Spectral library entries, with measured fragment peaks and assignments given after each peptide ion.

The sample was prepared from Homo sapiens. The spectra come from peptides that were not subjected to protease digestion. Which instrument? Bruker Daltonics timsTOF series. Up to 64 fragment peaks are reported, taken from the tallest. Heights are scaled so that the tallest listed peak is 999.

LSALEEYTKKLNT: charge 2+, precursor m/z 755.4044
272.157 12 b3
357.238 11
401.197 17 int(SALE)
475.280 20 y4
514.283 14 b5
580.301 21
603.380 19 y5
643.319 17 b6
699.869 11
704.425 34 y6
746.898 10 precursor-17^2+
747.397 27
779.393 16
867.490 61 y7
877.467 13
892.466 16
979.526 16
996.529 48 y8
1107.566 11 y9-18
1108.550 14 y9-17
1125.570 101 y9
1163.626 20 b10
1238.658 30 y10
1241.648 12
1249.645 15
1276.718 48 b11
1299.694 15
1309.682 52 y11
1373.734 41 b12-17
1390.750 53 b12
1396.723 67 y12
1408.750 25
1447.810 18
1491.785 76
1509.804 999 precursor
1514.698 12
How sure: secure

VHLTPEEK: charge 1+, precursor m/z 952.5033
237.135 50 b2
276.148 31 y2
319.181 29
328.146 54 int(TPE)
339.130 51
350.217 147 b3
353.203 30
357.141 56
369.224 36
372.200 31
380.199 45
387.181 22 y3-18
399.196 80
406.245 46
423.243 80
433.249 175 b4-18
451.259 501 b4
466.223 34
471.178 40
484.231 74 y4-18
488.206 25
502.247 999 y4
560.271 81
582.260 67
585.285 37 y5-18
585.639 24
591.298 25
592.269 42
603.295 604 y5
615.286 37
618.298 29
635.135 70
662.314 22
669.307 48
673.345 26
677.335 178 b6
693.191 26
699.376 71
716.377 493 y6
753.359 49
776.320 45
804.378 42
806.392 155 b7
809.425 39
819.355 72
824.408 73
834.339 35
839.406 39
853.429 179 y7
855.459 36
858.278 25
859.000 35
862.466 37
869.438 40
908.485 102
909.411 98
916.492 36
918.838 28
922.484 25
934.483 405 precursor-18
944.014 65
955.194 36
956.479 28
958.156 23
How sure: secure

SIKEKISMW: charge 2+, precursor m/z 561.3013
336.134 52 y2
371.221 30 int(IKE)
445.748 37
446.723 71
458.253 79 b4
471.267 67
482.231 39
499.311 102 int(IKEK)
538.300 55
552.290 44 precursor-18^2+
571.290 40
586.343 158 b5
589.298 39
593.333 40
614.288 190
624.367 45
635.290 41
642.389 46
659.341 60
664.344 107 y5
671.428 42
681.424 77 b6-18
699.387 364
709.386 64
717.392 257
725.422 45
727.369 487
745.390 44
749.393 31
754.404 33
764.360 44
768.450 99 b7-18
779.367 34
786.460 133 b7
789.419 34
793.384 292 y6
795.396 81
804.428 30
812.457 235
828.414 52
840.453 379
841.475 131
859.424 43
876.440 31
877.434 70
879.477 49
890.501 39
892.443 140
897.484 88
899.502 107 b8-18
903.467 32 y7-18
904.456 83 y7-17
913.496 38
917.503 181 b8
919.507 55
921.482 826 y7
923.489 66
941.499 119
945.390 42
961.606 40
1017.550 58 y8-17
1034.566 51 y8
1104.576 199
1121.594 999 precursor
How sure: secure

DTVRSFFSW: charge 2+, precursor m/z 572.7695
246.121 34
292.125 121 y2
339.679 39
392.180 19
421.182 34 y3-18
425.647 17
462.277 29
472.244 39 b4
506.234 20
525.213 17
531.291 55 a5
543.186 17
559.280 42 b5
567.297 22
567.527 20
568.095 21
570.316 17
593.772 20
615.355 21
643.296 20
656.307 18
660.325 36
671.308 20
678.357 119 a6
682.340 18
688.342 36 b6-18
700.437 25
705.343 22
706.350 403 b6
711.384 20
724.367 31
728.436 35
729.439 55
733.416 19
738.390 25
775.367 20
792.422 46
793.367 24
808.407 59
811.392 51 y6-18
825.417 454 a7
827.427 38
829.402 149 y6
831.523 18
835.408 61 b7-18
841.475 20
853.415 999 b7
879.374 29
892.412 19
896.455 31
910.438 95 y7-18
912.450 275 a8
922.437 258 b8-18
928.467 144 y7
940.443 946 b8
943.175 17
997.465 18
1080.510 24
1126.526 78
1128.553 84
1155.504 33
1222.490 28
1251.630 35
1877.059 49
How sure: secure

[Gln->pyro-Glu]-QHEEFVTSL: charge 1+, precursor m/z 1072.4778
249.097 28 b2
347.164 10
348.159 14
378.136 113 b3
388.143 13 int(EEF-18)
395.165 11
406.154 11 int(EEF)
422.083 11
431.182 40
439.223 11
468.179 13
479.185 55 a4
487.195 11
489.171 14 b4-18
496.228 13
505.220 12 int(EEFV)
507.177 606 b4
560.251 23
563.264 14
565.195 16
566.313 13 y5
571.233 19
608.236 11
626.253 201 a5
630.261 14
632.248 13
636.236 37 b5-18
654.246 999 b5
659.331 16
695.357 36 y6
696.283 22
697.368 14
707.256 43
725.321 208 a6
735.304 29 b6-18
753.316 757 b6
757.349 21
789.311 10
792.337 26
808.406 11
810.333 18
818.344 37
820.336 36
826.370 30 a7
834.212 11
836.351 391 b7-18
854.364 254 b7
895.401 12
905.370 125
913.400 10 a8
923.385 131 b8-18
941.394 75 b8
959.405 16
961.423 14
991.439 15
1008.437 11
1018.469 10
1030.523 10
1036.471 58
1054.500 85
How sure: secure

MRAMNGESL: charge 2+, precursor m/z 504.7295
373.142 31
382.185 41
388.146 31 int(NGES)
445.210 34
462.229 45 a4
473.228 40 int(RAMN)
490.221 56 b4
492.221 43
507.238 75
546.274 32
565.316 49
575.260 67
586.302 34
604.263 244 b5
607.293 47
611.340 35
616.317 34
633.292 64 a6
634.302 137
637.276 42
638.321 62
641.309 38
644.263 42 b6-17
659.304 52
661.286 362 b6
666.391 71
678.358 166
696.364 73
714.374 61
729.336 63
733.374 55
749.429 51
751.399 125
753.420 34
762.334 445 a7
773.298 102 b7-17
775.400 46
780.403 51
790.329 999 b7
794.363 37
804.418 33
807.410 80
810.376 35
821.439 174
827.442 36
833.387 33
842.415 42
844.436 31
848.357 37
849.363 120 a8
859.355 163 b8-18
860.333 34 b8-17
863.437 36
877.366 434 b8
877.417 35 y8
971.346 64
990.463 100
1007.494 234
1009.488 230
1065.537 37
1119.510 33
1137.644 59
1155.549 39
1327.749 52
How sure: secure